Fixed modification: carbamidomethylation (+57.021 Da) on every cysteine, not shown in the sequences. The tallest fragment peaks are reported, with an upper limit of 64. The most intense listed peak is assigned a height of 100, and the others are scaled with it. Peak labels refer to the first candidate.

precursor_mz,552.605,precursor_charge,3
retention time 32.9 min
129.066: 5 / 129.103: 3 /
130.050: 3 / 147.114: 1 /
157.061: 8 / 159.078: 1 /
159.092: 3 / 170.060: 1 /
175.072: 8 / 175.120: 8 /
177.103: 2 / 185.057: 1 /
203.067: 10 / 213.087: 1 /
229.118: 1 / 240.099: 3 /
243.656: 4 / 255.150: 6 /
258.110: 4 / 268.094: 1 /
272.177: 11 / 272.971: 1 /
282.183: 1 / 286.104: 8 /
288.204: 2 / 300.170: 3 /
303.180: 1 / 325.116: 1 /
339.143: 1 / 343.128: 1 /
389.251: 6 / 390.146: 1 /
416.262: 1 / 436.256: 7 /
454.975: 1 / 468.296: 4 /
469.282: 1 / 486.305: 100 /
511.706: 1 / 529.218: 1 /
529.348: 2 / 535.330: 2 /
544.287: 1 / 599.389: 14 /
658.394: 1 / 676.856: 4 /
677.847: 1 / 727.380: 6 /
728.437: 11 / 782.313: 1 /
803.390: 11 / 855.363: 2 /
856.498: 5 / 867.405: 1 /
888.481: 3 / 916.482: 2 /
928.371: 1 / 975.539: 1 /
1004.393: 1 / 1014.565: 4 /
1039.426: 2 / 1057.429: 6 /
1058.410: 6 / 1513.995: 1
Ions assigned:
ion	m/z
y1	175.120
y2	288.204
y3	389.251
y4	486.305
y4^2	243.656
y5	599.389
y6	728.437
y7	856.498
y9	1014.565
y13^2	676.856
y14^2	727.380
b2	203.067
b10	928.371
b11	1057.429
b11^2	529.218
y4-H2O	468.296
y4-NH3	469.282
b2-H2O	185.057
b3-H2O	286.104
b4-H2O	343.128
b9-H2O	782.313
b11-H2O	1039.426
a2	175.072
TG internal	159.078
QE-H2O internal	240.099
QE internal	258.110
GSGH internal	339.143
ID: N[Deamidated]STGSGHSAQELPTIR
Est. probability: 0.99
Not ruled out: none
Matched intensity: 68%; Taxon: Homo sapiens; Neutral mass: 1654.793 Da; Residues the ladder does not order: N1-S2, G4-H7, S8-A9

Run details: The origin of the sample is Homo sapiens. Protease: trypsin. The experiment used HCD for fragmentation.